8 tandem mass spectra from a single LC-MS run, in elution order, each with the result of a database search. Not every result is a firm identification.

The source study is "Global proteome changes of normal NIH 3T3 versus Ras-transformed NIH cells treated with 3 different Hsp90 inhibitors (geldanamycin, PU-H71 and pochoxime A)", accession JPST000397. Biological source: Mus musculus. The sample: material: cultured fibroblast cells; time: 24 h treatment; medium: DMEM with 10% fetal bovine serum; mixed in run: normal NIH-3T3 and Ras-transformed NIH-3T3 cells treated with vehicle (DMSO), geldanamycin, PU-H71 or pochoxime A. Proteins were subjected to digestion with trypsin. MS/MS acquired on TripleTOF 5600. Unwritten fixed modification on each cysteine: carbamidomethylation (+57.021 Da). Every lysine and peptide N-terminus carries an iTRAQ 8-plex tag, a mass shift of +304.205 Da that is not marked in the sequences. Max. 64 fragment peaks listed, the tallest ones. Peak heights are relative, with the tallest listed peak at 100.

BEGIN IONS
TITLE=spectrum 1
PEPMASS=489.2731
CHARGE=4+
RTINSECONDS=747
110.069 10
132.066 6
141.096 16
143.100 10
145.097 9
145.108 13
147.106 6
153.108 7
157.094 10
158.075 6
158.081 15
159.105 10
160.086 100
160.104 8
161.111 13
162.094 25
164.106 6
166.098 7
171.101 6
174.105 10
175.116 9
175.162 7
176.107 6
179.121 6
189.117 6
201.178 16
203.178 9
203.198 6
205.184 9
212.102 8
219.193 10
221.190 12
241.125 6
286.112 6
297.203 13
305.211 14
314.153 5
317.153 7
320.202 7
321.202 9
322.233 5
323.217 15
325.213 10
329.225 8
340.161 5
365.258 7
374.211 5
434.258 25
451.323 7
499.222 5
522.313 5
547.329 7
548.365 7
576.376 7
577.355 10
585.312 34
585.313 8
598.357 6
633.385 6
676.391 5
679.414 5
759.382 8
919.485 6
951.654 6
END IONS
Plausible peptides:
1) ELKTDSSPNQAR [0.99]
Mods: only the fixed ones
Formula: C68[13C]14H140N24[15N]2O28
Calculated monoisotopic mass: 1953.0741 Da
Cleavages seen: 6 of 11
From protein: Polypyrimidine tract-binding protein 1 (Ptbp1, P17225)
Residues: 134-145
Matched peaks: y5 585.312, b1 434.258, tag ion 305.211, y1 175.116, y7 759.382, b2 547.329, a3 951.654, b5++ 598.357, b7-H2O++ 676.391, y3 374.211

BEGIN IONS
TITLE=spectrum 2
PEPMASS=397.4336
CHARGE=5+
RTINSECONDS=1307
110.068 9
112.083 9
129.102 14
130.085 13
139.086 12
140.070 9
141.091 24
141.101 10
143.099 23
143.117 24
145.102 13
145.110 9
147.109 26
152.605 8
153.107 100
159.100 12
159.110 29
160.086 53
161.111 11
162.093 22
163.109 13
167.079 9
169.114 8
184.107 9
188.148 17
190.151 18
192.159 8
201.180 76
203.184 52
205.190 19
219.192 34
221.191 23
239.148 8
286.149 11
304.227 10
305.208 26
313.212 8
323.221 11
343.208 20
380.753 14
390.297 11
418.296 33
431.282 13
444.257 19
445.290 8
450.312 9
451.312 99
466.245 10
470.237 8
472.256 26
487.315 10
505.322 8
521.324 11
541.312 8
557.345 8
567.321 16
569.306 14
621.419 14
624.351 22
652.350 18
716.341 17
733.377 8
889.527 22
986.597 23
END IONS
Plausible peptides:
1) ISVREPM[+15.9949]QTGIK [0.99]
Mods: oxidation on M7
Formula: C72[13C]14H151N23[15N]2O25S
Calculated monoisotopic mass: 1982.1444 Da
Cleavages seen: 8 of 11
From protein: ATP synthase F(1) complex subunit alpha, mitochondrial (Atp5f1a, Q03265)
Residues: 183-194
Matched peaks: y1 451.312, b1 418.296, b6 986.597, b5 889.527, b7++ 567.321, y3 621.419, b4++ 380.753, a1 390.297, b2-H2O 487.315, b2 505.322

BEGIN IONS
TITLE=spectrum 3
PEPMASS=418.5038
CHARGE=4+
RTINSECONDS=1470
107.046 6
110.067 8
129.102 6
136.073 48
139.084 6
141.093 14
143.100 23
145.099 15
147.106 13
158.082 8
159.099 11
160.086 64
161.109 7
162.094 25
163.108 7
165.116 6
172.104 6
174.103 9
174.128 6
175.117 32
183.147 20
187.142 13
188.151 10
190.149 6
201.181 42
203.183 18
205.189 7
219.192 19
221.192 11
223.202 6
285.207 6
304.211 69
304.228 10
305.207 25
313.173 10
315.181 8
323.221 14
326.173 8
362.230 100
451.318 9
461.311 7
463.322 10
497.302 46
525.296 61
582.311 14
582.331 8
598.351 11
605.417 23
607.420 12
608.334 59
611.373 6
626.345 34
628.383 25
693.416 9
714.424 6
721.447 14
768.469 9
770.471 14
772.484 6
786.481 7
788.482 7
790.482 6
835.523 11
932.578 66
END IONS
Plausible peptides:
1) GYTIPIDKR [0.50]
2) GYTIPLDKR [0.50]
These differ only by I and L, which have the same mass.
Matched peaks (top candidate): b1 362.230, y2++ 304.211, y5 932.578, b2 525.296, b3-H2O 608.334, imm. Y 136.073, a2 497.302, b3 626.345, y1 175.117, y2 607.420, y4 835.523, a3 598.351

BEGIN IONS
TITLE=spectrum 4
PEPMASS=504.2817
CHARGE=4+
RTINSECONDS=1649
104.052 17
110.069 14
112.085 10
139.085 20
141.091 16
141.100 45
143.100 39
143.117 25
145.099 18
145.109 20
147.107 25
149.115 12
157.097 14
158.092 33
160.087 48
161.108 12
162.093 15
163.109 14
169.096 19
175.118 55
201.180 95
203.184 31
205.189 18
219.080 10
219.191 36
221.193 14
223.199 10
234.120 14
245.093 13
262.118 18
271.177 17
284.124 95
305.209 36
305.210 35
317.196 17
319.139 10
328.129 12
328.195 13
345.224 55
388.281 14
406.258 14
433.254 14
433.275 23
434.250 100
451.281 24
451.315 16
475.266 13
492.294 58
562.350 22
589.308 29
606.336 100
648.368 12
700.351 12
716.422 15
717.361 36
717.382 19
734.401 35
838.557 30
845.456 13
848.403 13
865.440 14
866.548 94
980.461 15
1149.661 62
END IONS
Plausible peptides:
1) EKPADMQNFGLR [0.99]
Mods: only the fixed ones
Formula: C74[13C]14H144N24[15N]2O25S
Calculated monoisotopic mass: 2013.0927 Da
Cleavages seen: 9 of 11
From protein: SWI/SNF complex subunit SMARCC2 (Smarcc2, Q6PDG5)
Residues: 567-578
Matched peaks: y5 606.336, b1 434.250, int(PAD) 284.124, b2 866.548, b5 1149.661, y4 492.294, y1 175.118, y3 345.224, int(PA-CO) 141.100, y6-NH3 717.361, y6 734.401, tag ion 305.210, y1-NH3 158.092, a2 838.557, y5-NH3 589.308, int(PA) 169.096, int(NF) 262.118, y2-NH3 271.177, imm. M 104.052, y8 980.461, int(KPAD) 716.422, y7 865.440, a1 406.258, y4-NH3 475.266, y3-NH3 328.195, y7-NH3 848.403, int(NFG) 319.139

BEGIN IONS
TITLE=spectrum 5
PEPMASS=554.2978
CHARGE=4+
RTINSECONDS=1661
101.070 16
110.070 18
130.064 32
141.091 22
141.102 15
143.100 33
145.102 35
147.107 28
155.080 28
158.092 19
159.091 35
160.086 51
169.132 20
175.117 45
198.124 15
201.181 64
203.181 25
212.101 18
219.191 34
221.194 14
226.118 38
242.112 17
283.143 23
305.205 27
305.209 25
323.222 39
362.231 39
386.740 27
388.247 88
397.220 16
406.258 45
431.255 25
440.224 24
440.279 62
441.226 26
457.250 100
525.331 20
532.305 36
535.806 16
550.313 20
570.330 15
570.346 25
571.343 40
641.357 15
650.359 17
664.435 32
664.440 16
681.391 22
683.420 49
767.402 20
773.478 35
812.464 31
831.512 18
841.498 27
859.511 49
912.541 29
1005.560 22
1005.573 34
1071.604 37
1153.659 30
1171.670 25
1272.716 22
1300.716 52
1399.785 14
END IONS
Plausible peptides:
1) TFQPGSWTPEDGKR [0.90]
Mods: only the fixed ones
Formula: C85[13C]14H152N26[15N]2O29
Calculated monoisotopic mass: 2213.1690 Da
Cleavages seen: 5 of 13
From protein: NADH dehydrogenase [ubiquinone] 1 alpha subcomplex assembly factor 2 (Ndufaf2, Q59J78)
Residues: 152-165
Matched peaks: b1 406.258, y1 175.117, imm. W 159.091, b3 681.391, y6 1005.560, a2 525.331, y11++ 767.402, y1-NH3 158.092, imm. Q 101.070, y3 664.440

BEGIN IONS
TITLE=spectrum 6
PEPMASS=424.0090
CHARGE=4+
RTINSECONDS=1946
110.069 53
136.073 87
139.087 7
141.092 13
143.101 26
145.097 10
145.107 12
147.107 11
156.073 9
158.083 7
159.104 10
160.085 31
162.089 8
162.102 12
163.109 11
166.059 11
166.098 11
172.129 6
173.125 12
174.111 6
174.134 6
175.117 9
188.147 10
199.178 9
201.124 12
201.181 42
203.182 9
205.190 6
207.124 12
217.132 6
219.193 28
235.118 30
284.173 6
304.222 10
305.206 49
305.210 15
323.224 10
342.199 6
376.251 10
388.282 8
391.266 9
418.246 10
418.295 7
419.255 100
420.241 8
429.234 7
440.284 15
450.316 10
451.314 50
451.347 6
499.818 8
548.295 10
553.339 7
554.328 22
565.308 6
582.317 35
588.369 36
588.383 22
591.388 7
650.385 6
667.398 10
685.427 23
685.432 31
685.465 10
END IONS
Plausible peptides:
1) NYLLSLPHK [0.99]
Mods: only the fixed ones
Formula: C65[13C]14H129N19[15N]2O19
Calculated monoisotopic mass: 1692.0184 Da
Cleavages seen: 6 of 8
From protein: Mitogen-activated protein kinase 1 (Mapk1, P63085)
Residues: 260-268
Matched peaks: b1 419.255, imm. Y 136.073, imm. H 110.069, y1 451.314, b2 582.317, y3 685.432, a2 554.328, y2 588.383, tag ion 305.210, a3 667.398, a1 391.266, y6++ 499.818

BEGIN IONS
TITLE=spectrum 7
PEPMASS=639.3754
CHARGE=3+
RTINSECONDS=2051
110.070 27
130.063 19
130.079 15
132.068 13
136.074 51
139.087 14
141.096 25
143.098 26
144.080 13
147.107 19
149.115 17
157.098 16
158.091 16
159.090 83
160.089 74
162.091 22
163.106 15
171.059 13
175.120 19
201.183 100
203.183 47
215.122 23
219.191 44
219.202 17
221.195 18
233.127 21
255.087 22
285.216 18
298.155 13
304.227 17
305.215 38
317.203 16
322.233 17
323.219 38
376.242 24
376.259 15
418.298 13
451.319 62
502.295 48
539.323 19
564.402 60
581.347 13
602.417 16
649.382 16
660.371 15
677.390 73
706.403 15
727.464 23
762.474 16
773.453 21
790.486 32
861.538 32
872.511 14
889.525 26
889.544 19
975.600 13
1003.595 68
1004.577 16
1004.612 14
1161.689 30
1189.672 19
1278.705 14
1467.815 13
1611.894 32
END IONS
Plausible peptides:
1) RSELVNWYLK [0.99]
Mods: only the fixed ones
Formula: C75[13C]14H142N22[15N]2O22
Calculated monoisotopic mass: 1915.1141 Da
Cleavages seen: 7 of 9
From protein: DNA replication licensing factor MCM6 (Mcm6, P97311)
Residues: 745-754
Matched peaks: imm. W 159.090, b3 677.390, b6 1003.595, y1 451.319, y2 564.402, imm. Y 136.074, b6++ 502.295, tag ion 305.215, b4 790.486, y3 727.464, b4-NH3 773.453, b7 1189.672, b5 889.544, a4 762.474, b3-NH3 660.371, b5-NH3 872.511

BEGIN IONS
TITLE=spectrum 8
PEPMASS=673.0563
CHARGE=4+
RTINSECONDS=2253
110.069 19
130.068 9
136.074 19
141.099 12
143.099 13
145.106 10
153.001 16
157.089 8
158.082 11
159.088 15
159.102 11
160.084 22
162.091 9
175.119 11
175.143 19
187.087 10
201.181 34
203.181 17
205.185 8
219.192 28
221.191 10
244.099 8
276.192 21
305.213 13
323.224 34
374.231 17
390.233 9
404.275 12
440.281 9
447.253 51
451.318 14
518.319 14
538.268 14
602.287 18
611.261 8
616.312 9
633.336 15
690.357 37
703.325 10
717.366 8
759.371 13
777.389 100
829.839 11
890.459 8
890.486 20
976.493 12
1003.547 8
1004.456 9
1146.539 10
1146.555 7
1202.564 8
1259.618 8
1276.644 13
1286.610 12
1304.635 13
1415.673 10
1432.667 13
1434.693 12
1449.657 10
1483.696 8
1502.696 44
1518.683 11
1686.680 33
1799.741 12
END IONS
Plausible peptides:
1) VQVWDADYGWDDDLLGSCDR [0.60]
2) something unlisted [0.40]
Matched peaks: y14 1686.680, imm. Y 136.074, tag ion 305.213, b1 404.275, y1 175.119, b6 1003.547